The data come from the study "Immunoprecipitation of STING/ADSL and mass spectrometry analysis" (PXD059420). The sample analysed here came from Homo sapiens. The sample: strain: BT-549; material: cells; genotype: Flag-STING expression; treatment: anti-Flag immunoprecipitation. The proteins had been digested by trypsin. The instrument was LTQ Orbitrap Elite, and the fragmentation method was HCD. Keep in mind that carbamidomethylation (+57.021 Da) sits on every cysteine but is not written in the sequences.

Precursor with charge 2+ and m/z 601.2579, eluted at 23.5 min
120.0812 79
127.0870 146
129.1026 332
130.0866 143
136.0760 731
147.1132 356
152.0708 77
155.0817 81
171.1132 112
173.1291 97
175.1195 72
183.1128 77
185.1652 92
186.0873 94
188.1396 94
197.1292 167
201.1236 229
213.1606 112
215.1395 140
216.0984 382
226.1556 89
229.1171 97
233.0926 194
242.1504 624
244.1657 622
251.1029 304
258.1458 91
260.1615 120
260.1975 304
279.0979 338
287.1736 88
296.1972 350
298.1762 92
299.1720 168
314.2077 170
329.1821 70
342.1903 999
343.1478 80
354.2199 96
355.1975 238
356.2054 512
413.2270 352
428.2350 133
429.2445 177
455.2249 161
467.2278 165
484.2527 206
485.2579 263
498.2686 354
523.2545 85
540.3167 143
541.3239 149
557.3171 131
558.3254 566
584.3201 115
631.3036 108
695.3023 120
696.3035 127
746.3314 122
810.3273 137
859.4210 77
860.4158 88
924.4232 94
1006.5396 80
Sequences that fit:
#1 YDLDGDASM[+15.9949]AK: firm, 99%
Modified residues: oxidation on M9 | Precursor error: +3.6 ppm | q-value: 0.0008 | Protein match: Serine/threonine-protein kinase TBK1 (TBK1, Q9UHD2) | Taxon: Homo sapiens | Precursor neutral mass: 1200.501 Da | Residues the ladder does not order: Y1-D2, G5-D6, A7-A10
Interpreted peaks: imm. Y = 136.0760, y(1) = 147.1132, b(2) = 279.0979, y(1)-H2O = 129.1026, a(2) = 251.1029, y(2)-NH3 = 201.1236, y(1)-NH3 = 130.0866, y(8) = 810.3273, y(8)-CH4SO = 746.3314, y(7) = 695.3023, y(7)-CH4SO = 631.3036, y(5) = 523.2545, y(9)-CH4SO = 859.4210